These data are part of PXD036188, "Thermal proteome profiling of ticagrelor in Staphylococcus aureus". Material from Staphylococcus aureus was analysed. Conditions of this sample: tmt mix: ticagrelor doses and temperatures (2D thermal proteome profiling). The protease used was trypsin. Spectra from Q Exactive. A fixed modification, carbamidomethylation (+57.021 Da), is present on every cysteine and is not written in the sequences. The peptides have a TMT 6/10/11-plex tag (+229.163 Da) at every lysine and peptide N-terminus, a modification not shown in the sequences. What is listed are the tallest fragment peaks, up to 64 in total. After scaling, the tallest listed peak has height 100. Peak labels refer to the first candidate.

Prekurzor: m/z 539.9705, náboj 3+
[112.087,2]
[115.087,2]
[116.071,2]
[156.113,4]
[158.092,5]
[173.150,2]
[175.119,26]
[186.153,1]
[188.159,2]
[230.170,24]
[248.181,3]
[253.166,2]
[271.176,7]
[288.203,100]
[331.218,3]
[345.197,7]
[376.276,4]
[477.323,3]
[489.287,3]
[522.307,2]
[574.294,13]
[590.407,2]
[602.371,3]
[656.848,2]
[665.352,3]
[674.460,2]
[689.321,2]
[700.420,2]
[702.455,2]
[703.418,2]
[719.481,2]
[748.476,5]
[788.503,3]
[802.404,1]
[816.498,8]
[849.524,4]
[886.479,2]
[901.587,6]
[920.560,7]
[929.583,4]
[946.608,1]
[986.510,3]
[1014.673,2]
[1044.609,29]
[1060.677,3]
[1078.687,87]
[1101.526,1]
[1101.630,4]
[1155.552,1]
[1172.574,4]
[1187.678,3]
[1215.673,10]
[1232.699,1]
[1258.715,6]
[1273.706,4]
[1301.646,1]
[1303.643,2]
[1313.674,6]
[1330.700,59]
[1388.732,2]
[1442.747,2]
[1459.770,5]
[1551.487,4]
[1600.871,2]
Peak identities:
175.119 y1+
288.203 y2+
574.294 y5+
689.321 y6+
802.404 y7+
1273.706 y9+
345.197 b1+
702.455 b2+
816.498 b3+
929.583 b4+
1044.609 b5+
1101.630 b6+
1215.673 b7+
1330.700 b8+
158.092 y1-NH3+
271.176 y2-NH3+
1313.674 b8-NH3+
656.848 b8-H2O++
674.460 a2+
788.503 a3+
901.587 a4+
1187.678 a7+
700.420 internal-KNLD
112.087 imm R-NH3
230.170 tag ion
Proposed peptide: DKNLDGNDIR, secure, 99%
Theoretical neutral mass: 1616.8888 Da | Error: +0.6 ppm | Matched intensity: 63% | Bonds covered: 9 of 9 | Observed mass: 1616.890 Da | Residues whose order the peaks leave open: none